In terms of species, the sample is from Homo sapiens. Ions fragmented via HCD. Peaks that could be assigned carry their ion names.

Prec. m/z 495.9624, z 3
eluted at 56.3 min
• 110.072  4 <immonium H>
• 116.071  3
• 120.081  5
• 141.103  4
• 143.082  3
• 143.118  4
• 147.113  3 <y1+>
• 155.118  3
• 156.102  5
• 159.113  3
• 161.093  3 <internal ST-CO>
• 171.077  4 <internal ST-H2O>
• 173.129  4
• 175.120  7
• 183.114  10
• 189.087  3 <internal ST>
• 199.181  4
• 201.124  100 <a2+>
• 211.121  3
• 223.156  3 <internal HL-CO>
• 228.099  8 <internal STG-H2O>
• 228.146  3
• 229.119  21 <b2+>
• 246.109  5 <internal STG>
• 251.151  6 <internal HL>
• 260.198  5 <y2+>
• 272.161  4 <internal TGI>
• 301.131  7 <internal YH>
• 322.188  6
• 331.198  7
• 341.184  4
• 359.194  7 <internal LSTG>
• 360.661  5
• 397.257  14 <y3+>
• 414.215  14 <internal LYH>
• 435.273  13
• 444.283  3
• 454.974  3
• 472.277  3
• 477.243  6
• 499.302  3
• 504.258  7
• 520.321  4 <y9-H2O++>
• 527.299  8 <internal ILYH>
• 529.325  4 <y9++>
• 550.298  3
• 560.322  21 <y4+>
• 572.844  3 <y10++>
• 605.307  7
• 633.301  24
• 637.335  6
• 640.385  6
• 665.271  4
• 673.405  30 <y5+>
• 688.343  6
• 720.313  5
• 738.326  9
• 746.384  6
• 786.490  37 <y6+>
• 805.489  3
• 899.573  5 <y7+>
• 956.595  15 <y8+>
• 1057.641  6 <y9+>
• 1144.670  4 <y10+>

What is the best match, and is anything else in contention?
- DLLSTGIILYHLK (confidence 99%)

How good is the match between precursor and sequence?
Calculated m/z 495.9607 implies an error of +3.4 ppm.

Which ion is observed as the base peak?
m/z 201.124 is identified as a2+, representing the first 2 residues (DL), charge 1+, minus CO.